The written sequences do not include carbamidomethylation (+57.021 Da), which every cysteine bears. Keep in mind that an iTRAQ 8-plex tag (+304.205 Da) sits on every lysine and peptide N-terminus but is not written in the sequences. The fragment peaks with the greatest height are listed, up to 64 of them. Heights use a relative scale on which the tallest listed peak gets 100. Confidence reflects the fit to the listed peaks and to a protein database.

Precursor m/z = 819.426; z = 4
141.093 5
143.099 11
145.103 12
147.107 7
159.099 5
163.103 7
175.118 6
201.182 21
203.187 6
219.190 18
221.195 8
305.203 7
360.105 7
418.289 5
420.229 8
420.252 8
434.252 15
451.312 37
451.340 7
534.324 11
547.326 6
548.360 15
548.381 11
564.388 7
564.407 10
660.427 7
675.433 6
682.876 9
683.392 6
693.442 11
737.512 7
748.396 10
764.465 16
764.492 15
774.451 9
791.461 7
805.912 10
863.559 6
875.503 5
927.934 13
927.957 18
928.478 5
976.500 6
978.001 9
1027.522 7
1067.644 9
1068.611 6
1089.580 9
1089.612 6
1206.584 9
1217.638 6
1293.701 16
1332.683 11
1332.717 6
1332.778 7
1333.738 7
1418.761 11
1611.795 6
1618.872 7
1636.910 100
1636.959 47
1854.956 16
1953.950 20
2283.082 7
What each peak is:
- y1 +K, 451.312
- y2 +I, 564.407
- y3 +E, 693.442
- y4 +A, 764.492
- y5 +V, 863.559
- b1 +K, 737.512
- b4 +SEN, 1067.644
- b4^2, 534.324
- b6 +PE, 1293.701
- b7^2 +A, 682.876
- b8^2 +M, 748.396
- b9^2 +D, 805.912
- b11^2 +ED, 927.957
- b12 +V, 1953.950
- b15 +VDD, 2283.082
- b16^2 +E, 1206.584
- y3-H2O, 675.433
- y7-H2O, 1089.612
- DED internal, 360.105
Possible identities:
- KSENPEAMDEDVVDDEVAEIK | 99%
Modifications: only the fixed ones | Molecular formula: C118[13C]21H228N33[15N]3O51S | Cleavages seen: 14 of 20 | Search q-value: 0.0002 | Source protein: Cell division cycle protein 48 (Ahy_A08g039356, A0A445BWH0) | Protein positions: 717-737 | Organism: Arachis hypogaea | Residues the ladder does not order: S2-N4, P5-E6, E10-D11, V13-D15

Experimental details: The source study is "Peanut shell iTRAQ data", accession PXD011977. Species of origin: Arachis hypogaea. Experimental condition: run type: fraction series; material: shell; extract: high-pH reversed-phase peptide fraction; itraq channels: mixed treatment conditions. For digestion, trypsin was used. Which instrument? TripleTOF 5600.